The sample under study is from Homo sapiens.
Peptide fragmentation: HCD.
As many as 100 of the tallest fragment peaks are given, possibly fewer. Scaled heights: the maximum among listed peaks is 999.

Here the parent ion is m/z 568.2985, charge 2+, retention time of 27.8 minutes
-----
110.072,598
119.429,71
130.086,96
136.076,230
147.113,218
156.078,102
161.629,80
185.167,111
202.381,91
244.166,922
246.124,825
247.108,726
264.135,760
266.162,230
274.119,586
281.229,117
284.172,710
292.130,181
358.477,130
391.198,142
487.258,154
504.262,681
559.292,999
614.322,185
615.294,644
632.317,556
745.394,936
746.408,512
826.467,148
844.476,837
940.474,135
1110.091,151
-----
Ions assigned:
- y1, 147.113
- y2, 284.172
- y4, 504.262
- y5, 632.317
- y6, 745.394
- y7, 844.476
- b2, 292.130
- b3, 391.198
- y1-NH3, 130.086
- y2-H2O, 266.162
- y5-NH3, 615.294
- b2-H2O, 274.119
- b4-NH3, 487.258
- a2, 264.135
- precursor-H2O++, 559.292
- H immonium, 110.072
- Y immonium, 136.076
Candidate: QYVIQGYHK, near certain
Calculated monoisotopic mass: 1134.5822 Da; Mass error: +0.2 ppm; Matched intensity: 67%; From protein: BRISC and BRCA1-A complex member 2 (BABAM2, Q9NXR7); Location: 262-270; Protein's organism: Homo sapiens; Stretches of unproven order: Q1-Y2, G6-Y7